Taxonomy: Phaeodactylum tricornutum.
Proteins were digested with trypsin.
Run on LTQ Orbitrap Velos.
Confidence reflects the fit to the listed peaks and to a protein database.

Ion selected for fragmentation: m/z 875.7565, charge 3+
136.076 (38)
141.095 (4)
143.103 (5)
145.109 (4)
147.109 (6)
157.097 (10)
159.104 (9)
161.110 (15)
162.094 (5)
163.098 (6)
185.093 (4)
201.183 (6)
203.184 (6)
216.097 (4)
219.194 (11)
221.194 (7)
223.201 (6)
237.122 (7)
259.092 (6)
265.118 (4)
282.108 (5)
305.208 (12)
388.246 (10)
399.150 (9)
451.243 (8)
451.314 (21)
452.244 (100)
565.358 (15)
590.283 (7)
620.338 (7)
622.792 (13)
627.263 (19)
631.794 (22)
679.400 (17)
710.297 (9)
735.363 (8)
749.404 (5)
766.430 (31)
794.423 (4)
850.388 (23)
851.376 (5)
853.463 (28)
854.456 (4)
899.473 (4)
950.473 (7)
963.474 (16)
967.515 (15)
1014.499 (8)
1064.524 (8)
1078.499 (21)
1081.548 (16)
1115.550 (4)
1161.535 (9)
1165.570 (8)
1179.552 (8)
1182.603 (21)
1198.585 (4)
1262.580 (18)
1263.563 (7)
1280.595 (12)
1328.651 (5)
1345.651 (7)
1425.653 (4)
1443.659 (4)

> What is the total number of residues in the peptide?
Peptide length = 18 residues.

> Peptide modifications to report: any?
Yep: an iTRAQ 8-plex tag on the N-terminus, oxidation on M1 and an iTRAQ 8-plex tag on K18.

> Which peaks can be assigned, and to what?
imm Y = 136.076 | int. TN = 216.097 | int. TY-CO = 237.122 | int. TY = 265.118 | int. PADD = 399.150 | y1 = 451.314 | b1 = 452.244 | y2 = 565.358 | b3 = 620.338 | int. PADDLD = 627.263 | y3 = 679.400 | b4 = 735.363 | y4-NH3 = 749.404 | y4 = 766.430 | b5 = 850.388 | y5 = 853.463 | b6-CH4SO = 899.473 | y6-NH3 = 950.473 | b6 = 963.474 | y6 = 967.515 | b7-CH4SO = 1014.499 | y7-NH3 = 1064.524 | b7 = 1078.499 | y7 = 1081.548 | b8-CH4SO = 1115.550 | b8-H2O = 1161.535 | y8-NH3 = 1165.570 | b8 = 1179.552 | y8 = 1182.603 | b9-H2O = 1262.580 | b9 = 1280.595 | y9-NH3 = 1328.651 | y9 = 1345.651 | b10-H2O = 1425.653 | b10 = 1443.659

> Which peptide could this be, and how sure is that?
  (+304.21)-M(+15.99)PADDLDTTYTNNSSNNK(+304.21) 99%

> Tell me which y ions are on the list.
y1, y2, y3, y4, y5, y6, y7, y8 and y9.

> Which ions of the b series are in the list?
b1, b3, b4, b5, b6, b7, b8, b9 and b10.